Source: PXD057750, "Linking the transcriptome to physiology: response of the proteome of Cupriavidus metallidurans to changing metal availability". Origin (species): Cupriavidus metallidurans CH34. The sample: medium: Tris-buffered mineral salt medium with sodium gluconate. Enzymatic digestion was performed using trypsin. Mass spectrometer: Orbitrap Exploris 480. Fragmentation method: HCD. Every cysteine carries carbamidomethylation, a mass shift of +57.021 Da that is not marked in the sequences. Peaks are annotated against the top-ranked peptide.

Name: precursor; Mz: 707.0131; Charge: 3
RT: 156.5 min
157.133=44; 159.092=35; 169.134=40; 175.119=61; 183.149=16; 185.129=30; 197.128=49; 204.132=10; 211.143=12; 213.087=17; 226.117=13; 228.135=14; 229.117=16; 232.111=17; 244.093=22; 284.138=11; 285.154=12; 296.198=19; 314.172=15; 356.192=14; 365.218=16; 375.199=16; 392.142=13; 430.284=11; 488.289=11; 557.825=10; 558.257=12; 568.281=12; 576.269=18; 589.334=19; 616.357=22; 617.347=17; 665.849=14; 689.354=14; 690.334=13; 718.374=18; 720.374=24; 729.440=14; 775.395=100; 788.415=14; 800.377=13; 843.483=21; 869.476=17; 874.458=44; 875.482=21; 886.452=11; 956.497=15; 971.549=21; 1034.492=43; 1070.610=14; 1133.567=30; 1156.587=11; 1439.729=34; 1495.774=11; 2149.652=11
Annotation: 175.119 y1 +R, 616.357 y5, 729.440 y6 +L, 843.483 y7 +N, 971.549 y8 +Q, 1070.610 y9 +V, 159.092 W immonium
First choice: EMAWASAACAVQNLWLAAR
Confidence: fairly confident
Modifications: only the fixed ones
Monoisotopic mass: 2118.0139 Da
Mass error: +1.7 ppm
Intensity explained: 16%
Backbone bonds with an ion: 6 of 18
Protein: Cob(II)yrinic acid a,c-diamide reductase (BluB-like) (Rmet_2213, Q1LL84)
Apparently also in the isolation window: ALEFDIVPVVCVGETLAER (3+), giving 185.129 b2, 314.172 b3, 375.199 y3, 576.269 b5, 589.334 y5, 689.354 b6, 718.374 y6, 775.395 y7, 788.415 b7, 874.458 y8, 1034.492 y9, 1133.567 y10